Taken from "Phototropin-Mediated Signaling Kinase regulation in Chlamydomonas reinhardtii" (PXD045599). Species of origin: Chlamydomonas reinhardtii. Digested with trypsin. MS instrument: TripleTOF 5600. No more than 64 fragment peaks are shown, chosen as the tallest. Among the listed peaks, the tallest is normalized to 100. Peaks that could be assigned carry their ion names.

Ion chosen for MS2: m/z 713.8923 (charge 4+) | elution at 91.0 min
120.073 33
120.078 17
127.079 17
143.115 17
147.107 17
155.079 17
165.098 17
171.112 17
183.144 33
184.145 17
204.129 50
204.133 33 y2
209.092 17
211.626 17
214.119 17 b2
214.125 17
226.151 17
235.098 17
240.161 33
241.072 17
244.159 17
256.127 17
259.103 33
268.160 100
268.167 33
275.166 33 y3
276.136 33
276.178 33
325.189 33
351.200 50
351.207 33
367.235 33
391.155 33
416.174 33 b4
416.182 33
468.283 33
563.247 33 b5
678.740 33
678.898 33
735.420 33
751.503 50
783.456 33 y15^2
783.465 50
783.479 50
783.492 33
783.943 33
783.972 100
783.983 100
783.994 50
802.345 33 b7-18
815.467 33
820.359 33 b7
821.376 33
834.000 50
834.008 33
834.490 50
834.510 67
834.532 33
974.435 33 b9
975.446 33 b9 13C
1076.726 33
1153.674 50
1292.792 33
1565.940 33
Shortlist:
  VNSDFQEPGLVTPLGTLLRPLNSEAGK	90%
Chemical formula: C126H206N34O41
Calculated mass: 2851.5080 Da
Backbone bonds with an ion: 8 of 26
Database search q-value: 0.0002
Taxon: Chlamydomonas reinhardtii
Measured neutral mass: 2851.540 Da
Residues whose order the peaks leave open: V1-N2, S3-D4, Q6-E7, P8-G9, L10-T12, P13-E24, G26-K27